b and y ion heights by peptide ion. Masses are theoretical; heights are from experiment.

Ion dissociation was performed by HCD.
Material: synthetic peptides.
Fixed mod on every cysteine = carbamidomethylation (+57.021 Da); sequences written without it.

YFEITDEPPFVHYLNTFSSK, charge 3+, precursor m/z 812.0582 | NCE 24
(147.11 1) y1;
(234.14 2) y2;
(311.14 35) b2;
(440.18 45) b3;
(468.25 2) y4;
(548.77 3) y9²⁺;
(553.27 9) b4;
(654.31 3) b5;
(683.34 2) y6;
(720.37 5) y12²⁺;
(768.90 75) y13²⁺;
(796.42 2) y7;
(833.42 10) y14²⁺;
(890.93 29) y15²⁺;
(898.38 3) b7;
(941.45 100) y16²⁺;
(959.48 4) y8;
(998.00 52) y17²⁺;
(1062.52 53) y18²⁺;
(1096.54 5) y9;
(1136.05 5) y19²⁺;
(1439.73 2) y12;
(1536.78 5) y13

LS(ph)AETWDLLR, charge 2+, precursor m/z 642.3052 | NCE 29
(175.12 19) y1;
(281.09 14) b2;
(288.20 13) y2;
(352.13 3) b3;
(401.29 22) y3;
(402.22 7) y6²⁺;
(481.17 5) b4;
(516.31 36) y4;
(702.39 65) y5;
(803.44 100) y6;
(932.48 36) y7;
(1003.52 35) y8;
(1170.52 11) y9

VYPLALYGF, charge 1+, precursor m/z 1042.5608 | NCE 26
(263.14 6) b2;
(360.19 9) b3;
(386.17 8) y3;
(473.28 8) b4;
(499.26 5) y4;
(544.31 50) b5;
(570.29 7) y5;
(657.40 100) b6;
(780.43 82) y7;
(820.46 45) b7;
(877.48 13) b8;
(943.49 3) y8

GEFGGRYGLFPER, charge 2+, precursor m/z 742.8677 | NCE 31
(175.12 78) y1;
(187.07 11) b2;
(304.16 3) y2;
(401.21 29) y3;
(548.28 17) y4;
(576.30 7) y10²⁺;
(604.28 13) b6;
(649.84 100) y11²⁺;
(661.37 2) y5;
(718.39 17) y6;
(881.45 27) y7;
(937.45 8) b9;
(1084.52 35) b10;
(1310.62 27) b12

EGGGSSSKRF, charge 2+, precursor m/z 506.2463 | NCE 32
(187.07 12) b2;
(322.19 40) y2;
(356.19 31) y6²⁺;
(384.70 47) y7²⁺;
(413.21 92) y8²⁺;
(423.71 91) b9²⁺;
(441.73 100) y9²⁺;
(450.28 21) y3;
(537.31 91) y4;
(624.35 99) y5;
(711.38 58) y6;
(768.40 37) y7;
(825.42 81) y8;
(882.44 32) y9

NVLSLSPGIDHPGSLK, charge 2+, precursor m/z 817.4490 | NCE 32
(147.11 2) y1;
(214.12 63) b2;
(260.20 1) y2;
(327.20 33) b3;
(347.23 1) y3;
(404.25 4) y4;
(414.23 14) b4;
(501.30 46) y5;
(510.78 19) y10²⁺;
(527.32 2) b5;
(554.29 9) y11²⁺;
(610.84 1) y12²⁺;
(614.35 4) b6;
(638.36 26) y6;
(654.35 3) y13²⁺;
(710.89 5) y14²⁺;
(711.40 1) b7;
(753.39 8) y7;
(866.47 4) y8;
(923.49 12) y9;
(1020.55 100) y10;
(1107.58 59) y11;
(1133.59 2) b11;
(1220.66 17) y12;
(1307.70 37) y13;
(1420.78 19) y14

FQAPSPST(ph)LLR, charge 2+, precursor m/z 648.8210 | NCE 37
(175.12 19) y1;
(276.13 100) b2;
(288.20 9) y2;
(347.17 16) b3;
(383.70 15) y6²⁺;
(401.29 12) y3;
(766.39 16) y6;
(950.47 24) y8;
(1021.51 11) y9

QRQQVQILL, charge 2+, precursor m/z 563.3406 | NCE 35
(132.10 7) y1;
(245.19 35) y2;
(271.15 17) b4²⁺;
(285.17 6) b2;
(320.68 28) b5²⁺;
(358.27 1) y3;
(384.71 56) b6²⁺;
(413.23 6) b3;
(441.25 15) b7²⁺;
(541.28 30) b4;
(640.35 48) b5;
(768.41 100) b6;
(881.50 59) b7;
(994.58 5) b8

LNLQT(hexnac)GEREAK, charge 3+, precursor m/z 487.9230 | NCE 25
(147.11 18) y1;
(218.15 43) y2;
(228.13 100) b2;
(341.22 24) b3;
(347.19 2) y3;
(469.28 6) b4;
(497.25 3) y7²⁺;
(503.29 11) y4;
(561.28 12) y8²⁺;
(617.82 63) y9²⁺;
(632.34 5) y5;
(674.84 43) y10²⁺;
(689.36 22) y6

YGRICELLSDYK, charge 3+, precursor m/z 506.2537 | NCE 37
(147.11 38) y1;
(221.09 1) b2;
(310.18 100) y2;
(325.66 5) b5²⁺;
(377.19 19) b3;
(390.18 8) b6²⁺;
(425.20 14) y3;
(446.72 2) b7²⁺;
(490.28 9) b4;
(512.24 46) y4;
(625.32 38) y5;
(650.31 17) b5;
(677.35 10) y11²⁺;
(738.40 9) y6;
(779.35 69) b6;
(867.45 2) y7;
(892.43 18) b7;
(1027.48 3) y8;
(1207.58 2) b10

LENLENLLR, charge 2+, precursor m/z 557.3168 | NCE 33
(175.12 23) y1;
(243.13 29) b2;
(288.20 8) y2;
(357.18 23) b3;
(401.29 6) y3;
(515.33 24) y4;
(644.37 51) y5;
(757.46 26) y6;
(871.50 100) y7;
(1000.54 26) y8

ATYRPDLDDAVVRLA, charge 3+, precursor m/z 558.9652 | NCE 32
(173.09 17) b2;
(203.14 5) y2;
(279.19 4) y5²⁺;
(359.24 25) y3;
(409.21 2) b7²⁺;
(458.31 100) y4;
(466.73 2) b8²⁺;
(492.26 11) b4;
(524.24 9) b9²⁺;
(557.38 63) y5;
(559.76 5) b10²⁺;
(628.41 29) y6;
(670.37 6) y12²⁺;
(704.34 25) b6;
(736.88 3) b13²⁺;
(743.44 26) y7;
(751.90 49) y13²⁺;
(793.42 4) b14²⁺;
(802.43 13) y14²⁺;
(817.42 7) b7;
(858.47 11) y8;
(932.45 16) b8;
(971.55 3) y9;
(1047.47 30) b9;
(1118.51 20) b10

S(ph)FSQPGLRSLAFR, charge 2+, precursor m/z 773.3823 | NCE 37
(175.12 38) y1;
(315.07 2) b2;
(322.19 4) y2;
(375.22 1) y6²⁺;
(393.22 4) y3;
(431.77 1) y7²⁺;
(506.31 4) y4;
(508.80 40) y9²⁺;
(572.83 8) y10²⁺;
(593.34 15) y5;
(616.35 13) y11²⁺;
(689.88 100) y12²⁺;
(749.44 1) y6;
(1016.60 8) y9

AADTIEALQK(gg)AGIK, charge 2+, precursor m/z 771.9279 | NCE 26
(147.11 16) y1;
(258.11 11) b3;
(260.20 9) y2;
(317.22 13) y3;
(359.16 32) b4;
(388.26 16) y4;
(472.24 17) b5;
(592.85 8) y10²⁺;
(601.28 12) b6;
(630.39 19) y5;
(643.38 7) y11²⁺;
(672.32 18) b7;
(700.89 9) y12²⁺;
(758.45 34) y6;
(785.40 9) b8;
(871.54 41) y7;
(942.57 45) y8;
(1071.62 100) y9;
(1155.60 7) b10;
(1184.70 18) y10;
(1283.66 6) b12;
(1285.75 6) y11